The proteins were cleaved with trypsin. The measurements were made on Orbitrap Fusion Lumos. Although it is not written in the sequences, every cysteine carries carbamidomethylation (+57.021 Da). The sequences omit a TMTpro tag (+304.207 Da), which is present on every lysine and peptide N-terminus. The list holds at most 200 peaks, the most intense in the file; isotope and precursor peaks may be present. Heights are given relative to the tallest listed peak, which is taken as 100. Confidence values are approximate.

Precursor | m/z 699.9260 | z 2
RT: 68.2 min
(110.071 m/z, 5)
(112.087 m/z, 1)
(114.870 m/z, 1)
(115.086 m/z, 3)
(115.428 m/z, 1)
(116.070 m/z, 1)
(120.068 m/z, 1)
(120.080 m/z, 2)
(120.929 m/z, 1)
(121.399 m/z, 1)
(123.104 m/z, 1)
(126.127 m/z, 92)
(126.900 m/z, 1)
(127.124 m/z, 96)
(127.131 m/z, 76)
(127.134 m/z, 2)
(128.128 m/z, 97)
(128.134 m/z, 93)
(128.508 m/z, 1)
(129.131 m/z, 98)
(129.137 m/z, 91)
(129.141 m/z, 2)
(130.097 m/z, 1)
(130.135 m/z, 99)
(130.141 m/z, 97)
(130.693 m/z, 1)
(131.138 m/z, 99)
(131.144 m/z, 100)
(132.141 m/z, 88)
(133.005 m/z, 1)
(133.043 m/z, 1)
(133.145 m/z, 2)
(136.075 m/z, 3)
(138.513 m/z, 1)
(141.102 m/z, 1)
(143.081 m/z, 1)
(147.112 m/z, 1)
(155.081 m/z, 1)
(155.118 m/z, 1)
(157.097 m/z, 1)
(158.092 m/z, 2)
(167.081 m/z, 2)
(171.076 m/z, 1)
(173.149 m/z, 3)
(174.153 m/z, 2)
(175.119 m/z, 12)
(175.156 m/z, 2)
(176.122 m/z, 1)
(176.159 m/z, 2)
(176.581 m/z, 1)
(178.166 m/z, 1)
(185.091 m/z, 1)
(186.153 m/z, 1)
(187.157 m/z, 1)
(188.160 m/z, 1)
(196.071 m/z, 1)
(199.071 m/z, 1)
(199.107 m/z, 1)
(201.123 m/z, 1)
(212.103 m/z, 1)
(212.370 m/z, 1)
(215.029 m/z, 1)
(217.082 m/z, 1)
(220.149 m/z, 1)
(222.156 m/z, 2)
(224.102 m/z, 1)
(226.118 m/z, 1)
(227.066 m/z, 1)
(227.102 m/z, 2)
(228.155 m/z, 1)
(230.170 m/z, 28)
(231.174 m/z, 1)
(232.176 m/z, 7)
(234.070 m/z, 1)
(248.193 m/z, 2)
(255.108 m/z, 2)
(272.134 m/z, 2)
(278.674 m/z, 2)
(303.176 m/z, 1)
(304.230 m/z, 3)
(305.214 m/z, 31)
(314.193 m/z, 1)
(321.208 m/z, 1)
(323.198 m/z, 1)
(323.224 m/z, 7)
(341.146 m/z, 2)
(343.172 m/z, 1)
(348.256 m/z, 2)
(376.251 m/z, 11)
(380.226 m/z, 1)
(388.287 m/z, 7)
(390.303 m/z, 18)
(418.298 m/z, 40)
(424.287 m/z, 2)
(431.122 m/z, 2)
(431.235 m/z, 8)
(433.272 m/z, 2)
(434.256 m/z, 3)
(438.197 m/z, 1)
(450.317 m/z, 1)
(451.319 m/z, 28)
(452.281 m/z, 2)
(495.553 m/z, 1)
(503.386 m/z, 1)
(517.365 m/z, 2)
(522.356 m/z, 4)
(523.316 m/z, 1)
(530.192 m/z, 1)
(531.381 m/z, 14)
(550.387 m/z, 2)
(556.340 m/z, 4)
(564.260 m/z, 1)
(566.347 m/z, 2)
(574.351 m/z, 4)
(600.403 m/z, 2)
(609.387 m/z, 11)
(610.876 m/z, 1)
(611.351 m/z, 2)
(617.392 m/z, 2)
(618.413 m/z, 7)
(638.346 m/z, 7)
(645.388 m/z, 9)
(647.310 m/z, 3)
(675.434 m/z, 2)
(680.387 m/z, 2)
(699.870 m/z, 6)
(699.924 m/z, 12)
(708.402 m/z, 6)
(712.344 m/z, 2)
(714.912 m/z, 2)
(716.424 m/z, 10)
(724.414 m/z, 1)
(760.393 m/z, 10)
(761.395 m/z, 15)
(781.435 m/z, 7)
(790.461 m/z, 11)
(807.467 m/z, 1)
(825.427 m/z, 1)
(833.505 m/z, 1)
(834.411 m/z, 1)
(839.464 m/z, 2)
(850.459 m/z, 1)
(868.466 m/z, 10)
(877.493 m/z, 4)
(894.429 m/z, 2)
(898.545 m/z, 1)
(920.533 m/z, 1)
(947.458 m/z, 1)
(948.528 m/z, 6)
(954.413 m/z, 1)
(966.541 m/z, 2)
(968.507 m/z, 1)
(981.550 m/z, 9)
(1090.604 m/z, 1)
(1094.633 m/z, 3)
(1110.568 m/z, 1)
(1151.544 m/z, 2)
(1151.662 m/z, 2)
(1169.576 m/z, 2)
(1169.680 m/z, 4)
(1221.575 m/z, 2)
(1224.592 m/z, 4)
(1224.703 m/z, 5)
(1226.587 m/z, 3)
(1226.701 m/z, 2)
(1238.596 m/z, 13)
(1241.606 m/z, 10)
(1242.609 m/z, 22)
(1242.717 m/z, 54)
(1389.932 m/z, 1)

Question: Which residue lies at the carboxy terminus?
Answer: It is lysine (K).

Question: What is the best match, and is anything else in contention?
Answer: LLSGDSAK 99%

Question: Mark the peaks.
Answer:
  451.319 y1 +K
  522.356 y2 +A
  609.387 y3 +S
  724.414 y4 +D
  781.435 y5 +G
  868.466 y6 +S
  981.550 y7 +L
  418.298 b1 +L
  531.381 b2 +L
  618.413 b3 +S
  675.434 b4 +G
  790.461 b5 +D
  877.493 b6 +S
  948.528 b7 +A
  850.459 y6-H2O
  600.403 b3-H2O
  390.303 a1
  503.386 a2
  920.533 a7
  699.924 parent²⁺
  305.214 cleaved tag
  126.127 reporter
  127.124 reporter
  127.131 reporter
  127.134 reporter
  128.128 reporter
  128.134 reporter
  129.131 reporter
  129.137 reporter
  129.141 reporter
  130.135 reporter
  130.141 reporter
  131.138 reporter
  131.144 reporter
  132.141 reporter
  133.145 reporter

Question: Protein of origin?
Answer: Elongin-A (Eloa, Q8CB77), residues 278 to 285.

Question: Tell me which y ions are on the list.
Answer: y1, y2, y3, y4, y5, y6 and y7.

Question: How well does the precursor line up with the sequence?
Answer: Expected m/z 699.9260; deviation -0.1 ppm.

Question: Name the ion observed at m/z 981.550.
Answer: m/z 981.550 corresponds to y7, i.e. the last 7 residues (LSGDSAK), charge 1+.